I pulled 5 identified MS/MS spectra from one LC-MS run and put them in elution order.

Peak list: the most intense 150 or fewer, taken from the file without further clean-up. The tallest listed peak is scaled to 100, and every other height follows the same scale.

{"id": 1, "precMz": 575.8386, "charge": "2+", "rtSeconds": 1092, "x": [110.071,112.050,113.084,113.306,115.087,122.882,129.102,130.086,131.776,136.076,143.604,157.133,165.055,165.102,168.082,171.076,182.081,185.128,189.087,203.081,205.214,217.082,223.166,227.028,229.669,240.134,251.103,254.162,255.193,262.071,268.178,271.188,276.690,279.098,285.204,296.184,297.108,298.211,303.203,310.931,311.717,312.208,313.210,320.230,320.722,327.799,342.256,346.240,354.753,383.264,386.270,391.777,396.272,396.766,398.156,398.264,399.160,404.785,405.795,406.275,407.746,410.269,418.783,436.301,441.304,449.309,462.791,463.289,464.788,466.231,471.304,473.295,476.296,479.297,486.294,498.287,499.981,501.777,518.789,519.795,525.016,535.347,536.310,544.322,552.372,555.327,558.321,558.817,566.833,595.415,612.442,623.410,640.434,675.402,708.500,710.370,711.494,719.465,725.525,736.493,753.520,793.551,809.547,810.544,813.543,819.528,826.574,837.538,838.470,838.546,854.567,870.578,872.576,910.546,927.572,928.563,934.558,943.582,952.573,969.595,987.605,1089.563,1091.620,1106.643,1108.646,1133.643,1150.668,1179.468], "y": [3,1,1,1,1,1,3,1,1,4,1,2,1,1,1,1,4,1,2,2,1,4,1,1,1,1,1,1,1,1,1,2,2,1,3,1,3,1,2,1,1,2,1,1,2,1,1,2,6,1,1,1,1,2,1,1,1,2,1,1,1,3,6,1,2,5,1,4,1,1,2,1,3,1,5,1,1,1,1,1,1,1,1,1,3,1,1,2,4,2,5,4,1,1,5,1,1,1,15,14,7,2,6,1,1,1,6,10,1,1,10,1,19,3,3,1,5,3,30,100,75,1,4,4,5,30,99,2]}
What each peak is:
182.081	y(1) +Y
297.108	y(2) +D
398.156	y(3) +T
710.370	y(6) +KAL
838.470	y(7) +K
441.304	b(3) +RRK
285.204	b(4) 2+ +K
640.434	b(5) +A
320.722	b(5) 2+
753.520	b(6) +L
854.567	b(7) +T
969.595	b(8) +D
279.098	y(2)-H2O
296.184	b(2)-NH3
552.372	b(4)-NH3
276.690	b(4)-NH3 2+
623.410	b(5)-NH3
311.717	b(5)-H2O 2+
312.208	b(5)-NH3 2+
736.493	b(6)-NH3
837.538	b(7)-NH3
418.783	b(7)-H2O 2+
952.573	b(8)-NH3
476.296	b(8)-H2O 2+
612.442	a(5)
725.525	a(6)
826.574	a(7)
566.833	prec-H2O 2+
1150.668	prec
136.076	imm Y
399.160	y(3) M+1
838.546	b(7)-NH3 M+1
Proposed peptide: RRKKALTDY, probability 0.99
Precursor mass error: +0.7 ppm | Matched intensity: 56% | Cleavages seen: 7 of 8 | Protein: E3 ubiquitin-protein ligase RNF187 (RNF187, Q5TA31) | Measured neutral mass: 1149.663 Da

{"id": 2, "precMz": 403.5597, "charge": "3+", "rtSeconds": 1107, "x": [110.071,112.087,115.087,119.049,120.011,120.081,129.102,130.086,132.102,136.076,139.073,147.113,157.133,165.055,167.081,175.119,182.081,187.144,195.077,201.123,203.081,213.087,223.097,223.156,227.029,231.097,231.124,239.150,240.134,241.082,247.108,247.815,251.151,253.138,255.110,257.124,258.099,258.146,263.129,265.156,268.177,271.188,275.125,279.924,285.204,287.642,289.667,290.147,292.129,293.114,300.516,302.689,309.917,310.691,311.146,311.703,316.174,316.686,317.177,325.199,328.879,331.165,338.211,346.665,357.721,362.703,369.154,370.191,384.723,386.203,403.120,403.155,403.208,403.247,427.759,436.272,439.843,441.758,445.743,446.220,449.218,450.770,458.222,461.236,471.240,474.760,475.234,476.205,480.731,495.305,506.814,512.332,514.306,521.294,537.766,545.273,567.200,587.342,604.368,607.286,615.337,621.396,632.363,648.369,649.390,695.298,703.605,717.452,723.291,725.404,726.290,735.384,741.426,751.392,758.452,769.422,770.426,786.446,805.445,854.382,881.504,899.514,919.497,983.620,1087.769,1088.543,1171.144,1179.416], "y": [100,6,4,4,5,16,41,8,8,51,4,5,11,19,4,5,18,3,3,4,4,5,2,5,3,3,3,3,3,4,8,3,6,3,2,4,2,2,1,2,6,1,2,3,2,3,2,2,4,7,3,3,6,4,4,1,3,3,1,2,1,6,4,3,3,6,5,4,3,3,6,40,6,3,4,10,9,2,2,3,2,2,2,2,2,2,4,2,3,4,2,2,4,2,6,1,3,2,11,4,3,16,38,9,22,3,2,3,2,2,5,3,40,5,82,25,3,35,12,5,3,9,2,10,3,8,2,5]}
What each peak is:
182.081	y(1) +Y
285.204	b(2) +KR
512.332	b(4) +IN
649.390	b(5) +H
325.199	b(5) 2+
786.446	b(6) +H
292.129	y(2)-H2O
293.114	y(2)-NH3
268.177	b(2)-NH3
495.305	b(4)-NH3
632.363	b(5)-NH3
316.686	b(5)-NH3 2+
769.422	b(6)-NH3
384.723	b(6)-H2O 2+
441.758	b(7)-NH3 2+
621.396	a(5)
758.452	a(6)
521.294	int. RINH
110.071	imm H
112.087	imm R-NH3
136.076	imm Y
770.426	b(6)-NH3 M+1
Proposed peptide: KRINHHLQY, probability 0.99
Precursor mass error: -0.1 ppm | Matched intensity: 44% | Cleavages seen: 5 of 8 | Protein: Zinc finger protein 571 (ZNF571, Q7Z3V5) | Measured neutral mass: 1207.657 Da

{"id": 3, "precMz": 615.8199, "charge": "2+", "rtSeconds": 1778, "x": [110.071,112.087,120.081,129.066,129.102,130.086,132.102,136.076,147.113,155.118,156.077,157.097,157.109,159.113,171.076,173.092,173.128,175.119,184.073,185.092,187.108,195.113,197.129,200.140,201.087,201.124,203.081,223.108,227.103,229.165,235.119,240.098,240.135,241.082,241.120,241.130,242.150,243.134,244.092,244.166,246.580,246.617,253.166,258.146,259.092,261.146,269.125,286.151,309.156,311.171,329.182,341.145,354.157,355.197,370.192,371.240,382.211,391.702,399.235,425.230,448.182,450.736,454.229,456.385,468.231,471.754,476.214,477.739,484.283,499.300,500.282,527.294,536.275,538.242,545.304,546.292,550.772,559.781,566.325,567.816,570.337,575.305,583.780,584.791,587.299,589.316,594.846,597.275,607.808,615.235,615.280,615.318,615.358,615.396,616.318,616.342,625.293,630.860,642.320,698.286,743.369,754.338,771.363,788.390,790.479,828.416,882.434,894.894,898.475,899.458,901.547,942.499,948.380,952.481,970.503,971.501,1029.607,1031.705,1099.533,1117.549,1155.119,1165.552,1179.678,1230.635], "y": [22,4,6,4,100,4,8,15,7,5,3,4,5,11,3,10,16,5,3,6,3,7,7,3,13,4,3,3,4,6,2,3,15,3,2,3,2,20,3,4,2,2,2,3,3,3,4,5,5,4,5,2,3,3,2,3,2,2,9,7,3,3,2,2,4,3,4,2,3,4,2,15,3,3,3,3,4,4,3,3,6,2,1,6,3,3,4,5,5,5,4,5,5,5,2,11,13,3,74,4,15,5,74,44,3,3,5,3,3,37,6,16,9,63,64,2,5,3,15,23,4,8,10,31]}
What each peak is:
132.102	y(1) +L
261.146	y(2) +E
589.316	y(5) +EKA
286.151	b(2) +RE
399.235	b(3) +L
527.294	b(4) +Q
642.320	b(5) +D
771.363	b(6) +E
899.458	b(7) +K
970.503	b(8) +A
1099.533	b(9) +E
243.134	y(2)-H2O
269.125	b(2)-NH3
382.211	b(3)-NH3
625.293	b(5)-NH3
754.338	b(6)-NH3
882.434	b(7)-NH3
952.481	b(8)-H2O
371.240	a(3)
499.300	a(4)
743.369	a(6)
942.499	a(8)
1230.635	prec
173.092	int. AE-CO
200.140	int. KA
201.087	int. AE
240.135	int. EK-H2O
242.150	int. LQ
244.092	int. QD
258.146	int. EK
311.171	int. EKA-H2O
329.182	int. EKA
112.087	imm R-NH3
971.501	b(8) M+1
Proposed peptide: RELQDEKAEL, probability 0.99
Precursor mass error: +0.1 ppm | Matched intensity: 50% | Cleavages seen: 8 of 9 | Protein: RUN and FYVE domain-containing protein 1 (RUFY1, Q96T51) | Measured neutral mass: 1229.625 Da

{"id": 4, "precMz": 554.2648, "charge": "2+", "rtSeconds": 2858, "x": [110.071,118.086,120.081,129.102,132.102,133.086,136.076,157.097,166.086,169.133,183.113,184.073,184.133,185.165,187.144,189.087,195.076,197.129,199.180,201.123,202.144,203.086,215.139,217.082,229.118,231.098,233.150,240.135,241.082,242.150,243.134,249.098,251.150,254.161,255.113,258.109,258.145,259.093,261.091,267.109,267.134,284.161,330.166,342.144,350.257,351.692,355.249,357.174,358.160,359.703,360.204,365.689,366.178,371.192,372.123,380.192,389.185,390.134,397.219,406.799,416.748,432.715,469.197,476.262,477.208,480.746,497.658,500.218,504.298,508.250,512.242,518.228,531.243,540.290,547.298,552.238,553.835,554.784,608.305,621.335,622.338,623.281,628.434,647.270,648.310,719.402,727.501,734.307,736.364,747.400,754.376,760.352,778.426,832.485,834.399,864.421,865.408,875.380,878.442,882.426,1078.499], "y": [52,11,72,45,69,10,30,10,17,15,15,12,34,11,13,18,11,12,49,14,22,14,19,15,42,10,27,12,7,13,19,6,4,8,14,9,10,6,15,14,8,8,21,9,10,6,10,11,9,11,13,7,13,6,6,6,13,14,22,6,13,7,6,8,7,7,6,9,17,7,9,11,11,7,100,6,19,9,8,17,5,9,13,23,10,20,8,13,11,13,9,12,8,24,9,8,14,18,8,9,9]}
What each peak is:
132.102	y(1) +L
233.150	y(2) +T
258.145	b(2) +KE
389.185	b(3) +M
518.228	b(4) +E
647.270	b(5) +E
760.352	b(6) +L
875.380	b(7) +D
215.139	y(2)-H2O
330.166	y(3)-H2O
240.135	b(2)-H2O
500.218	b(4)-H2O
Proposed peptide: KEMEELDTL, probability 0.99
Precursor mass error: -1.3 ppm | Matched intensity: 16% | Cleavages seen: 7 of 8 | Protein: DDB1- and CUL4-associated factor 6 (DCAF6, Q58WW2) | Measured neutral mass: 1106.515 Da

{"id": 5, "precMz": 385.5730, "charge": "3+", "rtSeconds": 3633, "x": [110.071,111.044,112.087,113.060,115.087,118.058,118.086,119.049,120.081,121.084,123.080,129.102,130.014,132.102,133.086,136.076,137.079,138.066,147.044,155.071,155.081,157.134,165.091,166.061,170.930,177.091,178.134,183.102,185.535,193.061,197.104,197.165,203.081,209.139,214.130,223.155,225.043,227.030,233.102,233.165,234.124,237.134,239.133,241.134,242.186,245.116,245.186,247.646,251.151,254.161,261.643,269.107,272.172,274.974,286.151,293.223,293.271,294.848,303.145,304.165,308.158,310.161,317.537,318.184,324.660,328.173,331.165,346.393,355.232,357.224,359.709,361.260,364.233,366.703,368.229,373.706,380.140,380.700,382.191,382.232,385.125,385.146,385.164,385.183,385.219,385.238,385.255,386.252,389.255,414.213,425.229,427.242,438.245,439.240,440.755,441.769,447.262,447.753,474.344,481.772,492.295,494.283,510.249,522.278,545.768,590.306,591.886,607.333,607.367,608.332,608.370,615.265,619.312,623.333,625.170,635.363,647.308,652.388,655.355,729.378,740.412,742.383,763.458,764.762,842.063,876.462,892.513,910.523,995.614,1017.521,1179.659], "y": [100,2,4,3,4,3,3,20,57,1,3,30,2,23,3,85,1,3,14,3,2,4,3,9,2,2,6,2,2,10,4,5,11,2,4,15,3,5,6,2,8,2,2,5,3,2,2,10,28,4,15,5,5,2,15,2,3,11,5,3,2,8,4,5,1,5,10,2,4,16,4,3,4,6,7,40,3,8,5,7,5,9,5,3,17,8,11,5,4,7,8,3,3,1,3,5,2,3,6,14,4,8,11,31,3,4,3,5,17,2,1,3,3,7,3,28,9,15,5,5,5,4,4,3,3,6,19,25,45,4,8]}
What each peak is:
132.102	y(1) +L
245.186	y(2) +L
286.151	b(2) +RE
522.278	b(4) +VH
261.643	b(4) 2+
635.363	b(5) +L
318.184	b(5) 2+
763.458	b(6) +K
382.232	b(6) 2+
910.523	b(7) +F
892.513	b(7)-H2O
357.224	a(3)
494.283	a(4)
607.367	a(5)
389.255	int. LKF
110.071	imm H
112.087	imm R-NH3
120.081	imm F
121.084	imm F M+1
608.370	a(5) M+1
Proposed peptide: REVHLKFLL, probability 0.99
Precursor mass error: +0.0 ppm | Matched intensity: 33% | Cleavages seen: 6 of 8 | Protein: WD repeat-containing protein 11 (WDR11, Q9BZH6) | Measured neutral mass: 1153.697 Da
Probable co-eluting peptide: GRNVYRMLF, charge 3, m/z 385.87; its peaks: b(2) 214.130, b(3) 328.173, b(4) 427.242, b(5) 590.306, y(5) 729.378

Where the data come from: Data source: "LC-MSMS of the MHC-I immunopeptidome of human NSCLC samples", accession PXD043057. Organism(s): Homo sapiens. Recorded for this sample: material: lung tumor tissue; clinical group: non-small cell lung carcinoma; extract: MHC class I immunoprecipitation (W6/32), eluted peptides. No enzymatic digestion preceded the measurement of these peptides. Data were collected on orbitrap.